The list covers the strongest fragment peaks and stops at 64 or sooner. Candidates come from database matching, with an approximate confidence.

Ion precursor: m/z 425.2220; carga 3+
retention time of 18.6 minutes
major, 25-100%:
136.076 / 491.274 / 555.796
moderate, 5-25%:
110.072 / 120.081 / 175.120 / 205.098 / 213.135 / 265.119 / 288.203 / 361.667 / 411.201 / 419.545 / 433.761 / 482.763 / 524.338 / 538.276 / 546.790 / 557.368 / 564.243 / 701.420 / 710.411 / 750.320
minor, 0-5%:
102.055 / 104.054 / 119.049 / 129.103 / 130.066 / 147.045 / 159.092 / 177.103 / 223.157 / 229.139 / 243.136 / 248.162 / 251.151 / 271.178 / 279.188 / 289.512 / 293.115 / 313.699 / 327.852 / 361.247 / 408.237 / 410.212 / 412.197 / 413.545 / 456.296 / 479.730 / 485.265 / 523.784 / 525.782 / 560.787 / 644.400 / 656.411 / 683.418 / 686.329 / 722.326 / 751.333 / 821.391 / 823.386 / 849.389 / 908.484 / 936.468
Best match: YEDRWVHLR
P(correct): 99%
Competing matches: none in contention
Modifications: none
Precursor error: +6.1 ppm
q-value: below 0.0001
Protein: Phosphoribosylformylglycinamidine synthase I (purQ, Q72BL3)
Fragment matches: 175.120 [y1], 288.203 [y2], 213.135 [y3^2], 710.411 [y5], 433.761 [y6^2], 289.512 [y6^3], 491.274 [y7^2], 327.852 [y7^3], 555.796 [y8^2], 293.115 [b2], 564.243 [b4], 750.320 [b5], 849.389 [b6], 271.178 [y2-NH3], 408.237 [y3-NH3], 482.763 [y7-NH3^2], 546.790 [y8-H2O^2], 265.119 [a2], 722.326 [a5], 821.391 [a6], 419.545 [precursor-NH3^3], 223.157 [internal-HL-CO], 251.151 [internal-HL], 102.055 [imm(E)], 110.072 [imm(H)], 136.076 [imm(Y)], 159.092 [imm(W)]

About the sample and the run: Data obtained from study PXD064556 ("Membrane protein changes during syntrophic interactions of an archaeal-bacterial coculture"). Species listed for the study: Nitratidesulfovibrio vulgaris str. Hildenborough and Methanococcus maripaludis S2. Sample details: material: whole cells; medium: CCMA medium, anaerobic, 37 °C; time: stationary phase. For digestion, trypsin was used. The fragmentation method was HCD, and the measurements were made on Orbitrap Exploris 480.